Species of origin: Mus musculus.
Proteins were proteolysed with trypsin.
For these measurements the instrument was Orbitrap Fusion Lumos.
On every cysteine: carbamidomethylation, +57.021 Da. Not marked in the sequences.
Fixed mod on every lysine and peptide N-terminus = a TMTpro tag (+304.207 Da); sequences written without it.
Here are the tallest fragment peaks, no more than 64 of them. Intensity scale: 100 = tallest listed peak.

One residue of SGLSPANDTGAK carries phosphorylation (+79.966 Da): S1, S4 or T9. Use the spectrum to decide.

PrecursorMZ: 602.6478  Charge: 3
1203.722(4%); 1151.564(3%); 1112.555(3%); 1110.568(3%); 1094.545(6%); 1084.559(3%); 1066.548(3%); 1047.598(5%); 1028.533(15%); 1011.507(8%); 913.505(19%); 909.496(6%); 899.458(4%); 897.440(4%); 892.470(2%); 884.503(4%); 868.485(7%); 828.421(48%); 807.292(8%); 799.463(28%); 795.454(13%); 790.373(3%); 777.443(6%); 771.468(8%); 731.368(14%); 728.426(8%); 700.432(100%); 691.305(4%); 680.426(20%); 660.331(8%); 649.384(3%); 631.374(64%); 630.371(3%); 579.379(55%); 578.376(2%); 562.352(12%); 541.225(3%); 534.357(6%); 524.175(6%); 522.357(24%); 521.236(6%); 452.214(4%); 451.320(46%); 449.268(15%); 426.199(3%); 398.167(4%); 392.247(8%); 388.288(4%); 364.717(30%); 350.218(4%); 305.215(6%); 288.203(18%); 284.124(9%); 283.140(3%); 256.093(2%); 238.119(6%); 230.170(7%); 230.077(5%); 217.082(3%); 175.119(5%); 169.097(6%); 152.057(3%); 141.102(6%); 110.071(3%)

The modification is assigned to S4: SGLS(+79.97)PANDTGAK. The observation of b1 at 392.247 and b2 at 449.268 is consistent with S4 and inconsistent with S1. S4 fits y4 at 680.426, y5 at 795.454 and y6 at 909.496; the alternative, T9, fails to.

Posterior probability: 99%
Peak labels: internal-PA-28 141.102, internal-PA 169.097, internal-DT 217.082, internal-ND 230.077, internal-PAN 283.140, intact tag 305.215, b1 392.247, internal-PAND 398.167, b2 449.268, y1 451.320, y2 522.357, a3 534.357, b3 562.352, y3 579.379, b4-98 631.374, y4 680.426, b5-98 728.426, y5-18 777.443, y5 795.454, b6-98 799.463, y6-17 892.470, b6 897.440, y6 909.496, b7-98 913.505, b8-98 1028.533